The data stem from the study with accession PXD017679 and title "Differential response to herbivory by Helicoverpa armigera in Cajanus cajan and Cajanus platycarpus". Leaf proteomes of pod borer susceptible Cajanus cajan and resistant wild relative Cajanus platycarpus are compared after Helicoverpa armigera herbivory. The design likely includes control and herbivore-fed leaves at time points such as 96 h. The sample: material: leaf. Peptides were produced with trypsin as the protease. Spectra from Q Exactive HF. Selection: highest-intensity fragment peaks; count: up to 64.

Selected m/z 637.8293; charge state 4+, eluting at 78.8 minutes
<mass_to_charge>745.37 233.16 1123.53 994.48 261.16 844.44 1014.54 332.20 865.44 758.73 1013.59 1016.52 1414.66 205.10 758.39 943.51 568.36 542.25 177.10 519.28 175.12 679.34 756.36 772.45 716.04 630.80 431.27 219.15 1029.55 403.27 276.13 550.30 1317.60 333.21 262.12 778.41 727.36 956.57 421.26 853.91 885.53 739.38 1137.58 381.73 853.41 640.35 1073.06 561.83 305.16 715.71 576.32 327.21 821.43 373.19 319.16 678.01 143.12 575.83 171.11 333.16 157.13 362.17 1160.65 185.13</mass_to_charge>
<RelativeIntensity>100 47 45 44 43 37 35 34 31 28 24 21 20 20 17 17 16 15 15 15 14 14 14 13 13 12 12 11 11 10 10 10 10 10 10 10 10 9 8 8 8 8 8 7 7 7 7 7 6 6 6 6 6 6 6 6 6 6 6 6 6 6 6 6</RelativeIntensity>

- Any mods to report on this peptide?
  No modification to report.

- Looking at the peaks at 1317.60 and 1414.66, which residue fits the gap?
  The spacing comes out at 97.06. That corresponds to proline (P), residue mass 97.05.

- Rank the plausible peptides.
  AGFGALGIRPPPPGHEESVEEFVR
ID confidence: firm, 99%
Next best: none found

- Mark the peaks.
  175.12 (y1), 262.12 (internal GFG), 276.13 (b3), 305.16 (a4), 327.21 (internal GIR), 333.16 (b4), 421.26 (y3), 550.30 (y4), 630.80 (y10^2), 678.01 (y18^3), 679.34 (y5), 715.71 (y19^3), 716.04 (y19^3 iso1), 739.38 (y20^3), 756.36 (y13^2), 758.39 (y21^3), 758.73 (y21^3 iso1), 778.41 (y6), 853.41 (y15^2), 853.91 (y15^2 iso1), 865.44 (y7), 994.48 (y8), 1016.52 (y18^2), 1073.06 (y19^2), 1123.53 (y9), 1317.60 (y11), 1414.66 (y12)

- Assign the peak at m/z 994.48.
  The m/z 994.48 peak is y8, meaning the last 8 residues (ESVEEFVR), charge 1+.